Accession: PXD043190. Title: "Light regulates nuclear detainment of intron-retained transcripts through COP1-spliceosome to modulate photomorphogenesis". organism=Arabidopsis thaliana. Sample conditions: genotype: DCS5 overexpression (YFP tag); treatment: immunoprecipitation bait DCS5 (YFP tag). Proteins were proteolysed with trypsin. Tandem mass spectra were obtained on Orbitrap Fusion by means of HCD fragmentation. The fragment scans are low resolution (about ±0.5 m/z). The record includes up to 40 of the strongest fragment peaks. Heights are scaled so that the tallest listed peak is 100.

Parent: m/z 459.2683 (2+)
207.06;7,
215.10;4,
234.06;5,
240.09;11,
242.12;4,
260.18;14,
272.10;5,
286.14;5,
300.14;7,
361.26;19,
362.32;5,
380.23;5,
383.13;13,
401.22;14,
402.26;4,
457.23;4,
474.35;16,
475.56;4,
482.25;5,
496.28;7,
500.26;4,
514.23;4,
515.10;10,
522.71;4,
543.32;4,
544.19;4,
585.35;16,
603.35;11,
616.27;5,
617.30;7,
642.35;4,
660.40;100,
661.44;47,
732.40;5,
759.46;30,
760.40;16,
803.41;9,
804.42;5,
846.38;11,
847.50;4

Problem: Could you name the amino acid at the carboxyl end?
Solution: That is lysine (K).

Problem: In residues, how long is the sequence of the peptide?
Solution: Residue count: 9.

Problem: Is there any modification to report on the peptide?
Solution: Negative.

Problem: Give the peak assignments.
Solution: y2 +LK = 260.18, y3 +T = 361.26, y4 +I = 474.35, y5 +E = 603.35, y6 +G = 660.40, y7 +V = 759.46, y7(2+) = 380.23, y8 +S = 846.38, y2-H2O = 242.12, y4-NH3 = 457.23, y5-H2O = 585.35, y6-H2O = 642.35, b3-H2O = 240.09, y3 13C = 362.32, y6 13C = 661.44, y7 13C = 760.40, y8 13C = 847.50

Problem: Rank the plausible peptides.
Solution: ASVGEITLK
Certainty: 0.99

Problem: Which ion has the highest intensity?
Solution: Assignment for m/z 660.40: y6, i.e. the last 6 residues (GEITLK), charge 1+.

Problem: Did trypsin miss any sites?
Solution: None.

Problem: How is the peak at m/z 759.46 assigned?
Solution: The peak at m/z 759.46 is y7: the last 7 residues (VGEITLK), charge 1+.